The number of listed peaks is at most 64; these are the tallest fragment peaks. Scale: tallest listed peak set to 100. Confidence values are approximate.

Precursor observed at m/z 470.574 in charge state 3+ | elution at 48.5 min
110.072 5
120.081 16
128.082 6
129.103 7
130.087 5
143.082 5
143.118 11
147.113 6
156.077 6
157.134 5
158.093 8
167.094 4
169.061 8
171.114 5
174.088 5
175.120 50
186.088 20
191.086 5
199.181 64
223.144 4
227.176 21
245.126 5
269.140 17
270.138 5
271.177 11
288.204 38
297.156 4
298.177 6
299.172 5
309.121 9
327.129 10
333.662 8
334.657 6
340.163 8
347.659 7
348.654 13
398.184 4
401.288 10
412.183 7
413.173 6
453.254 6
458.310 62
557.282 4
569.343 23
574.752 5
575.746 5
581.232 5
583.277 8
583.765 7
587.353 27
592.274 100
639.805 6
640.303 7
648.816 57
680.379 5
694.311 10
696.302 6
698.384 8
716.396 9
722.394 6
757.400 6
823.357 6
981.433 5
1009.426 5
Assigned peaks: 143.118: int. LG-CO, 158.093: y1-NH3, 171.114: int. LG, 175.120: y1, 186.088: int. GQ, 199.181: a2, 227.176: b2, 271.177: y2-NH3, 288.204: y2, 299.172: int. LGQ, 401.288: y3, 458.310: y4, 569.343: y5-H2O, 583.765: y10-NH3^2+, 587.353: y5, 592.274: y10^2+, 639.805: y11-H2O^2+, 640.303: y11-NH3^2+, 648.816: y11^2+, 698.384: y6-H2O, 716.396: y6, 823.357: b7, 981.433: y8-NH3, 1009.426: b9
Match: LLGQMEEEGILR and a sodium ion in place of a proton (+21.982 Da), position not fixed by the fragments (fairly high, 90%)
Precursor neutral mass: 1408.700 Da

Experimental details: This one is from Homo sapiens. Digest: trypsin. Fragmentation by HCD; spectra measured on Q Exactive.